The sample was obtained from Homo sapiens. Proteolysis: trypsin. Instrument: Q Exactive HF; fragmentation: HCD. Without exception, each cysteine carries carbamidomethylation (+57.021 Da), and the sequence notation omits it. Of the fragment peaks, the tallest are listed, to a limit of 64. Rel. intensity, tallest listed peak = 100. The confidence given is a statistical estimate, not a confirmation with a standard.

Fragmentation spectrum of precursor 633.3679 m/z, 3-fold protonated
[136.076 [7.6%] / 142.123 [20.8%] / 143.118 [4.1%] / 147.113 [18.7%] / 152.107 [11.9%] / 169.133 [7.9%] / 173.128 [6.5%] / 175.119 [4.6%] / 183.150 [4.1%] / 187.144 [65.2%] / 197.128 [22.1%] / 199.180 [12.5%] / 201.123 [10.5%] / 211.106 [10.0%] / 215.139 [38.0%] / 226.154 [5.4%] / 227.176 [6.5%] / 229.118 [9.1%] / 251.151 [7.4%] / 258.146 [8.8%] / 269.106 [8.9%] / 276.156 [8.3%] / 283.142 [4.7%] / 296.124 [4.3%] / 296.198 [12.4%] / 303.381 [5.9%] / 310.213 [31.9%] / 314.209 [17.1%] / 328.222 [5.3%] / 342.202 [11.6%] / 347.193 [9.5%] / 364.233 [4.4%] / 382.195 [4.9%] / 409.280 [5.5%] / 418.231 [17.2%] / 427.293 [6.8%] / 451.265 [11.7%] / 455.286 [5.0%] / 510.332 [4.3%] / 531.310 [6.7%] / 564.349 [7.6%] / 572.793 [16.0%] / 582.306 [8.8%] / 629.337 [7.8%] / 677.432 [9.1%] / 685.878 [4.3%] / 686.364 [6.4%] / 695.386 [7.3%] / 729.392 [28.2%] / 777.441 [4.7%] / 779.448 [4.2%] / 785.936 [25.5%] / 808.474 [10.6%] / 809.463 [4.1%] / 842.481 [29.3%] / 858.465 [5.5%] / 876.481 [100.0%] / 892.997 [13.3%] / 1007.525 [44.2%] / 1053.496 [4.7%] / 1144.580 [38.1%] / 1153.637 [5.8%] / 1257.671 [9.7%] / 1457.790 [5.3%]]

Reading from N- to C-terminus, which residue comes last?
That is lysine (K).

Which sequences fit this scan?
LTLLSLLHMPFTIAAEK
P(correct): 0.99
Not ruled out: none in contention

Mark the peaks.
y1: 147.11
int LS-CO: 173.13
a2: 187.14
b2-H2O: 197.13
int LL-CO: 199.18
int LS: 201.12
b2: 215.14
int LL: 227.18
int LH: 251.15
y2-H2O: 258.15
int HM: 269.11
y2: 276.16
int LLS-H2O: 296.20
b3-H2O: 310.21
int LLS: 314.21
b3: 328.22
y3: 347.19
int LLH: 364.23
y4: 418.23
int LLSL: 427.29
int SLLH: 451.27
b5-H2O: 510.33
y5: 531.31
y10++: 572.79
y11++: 629.34
y12++: 685.88
y13++: 729.39
y14++: 785.94
y15++: 842.48
y8-H2O: 858.47
y8: 876.48
y16++: 893.00
y9: 1007.53
y10: 1144.58
y11: 1257.67
y13: 1457.79

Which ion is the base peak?
m/z 876.481 is identified as y8, representing the last 8 residues (PFTIAAEK), charge 1+.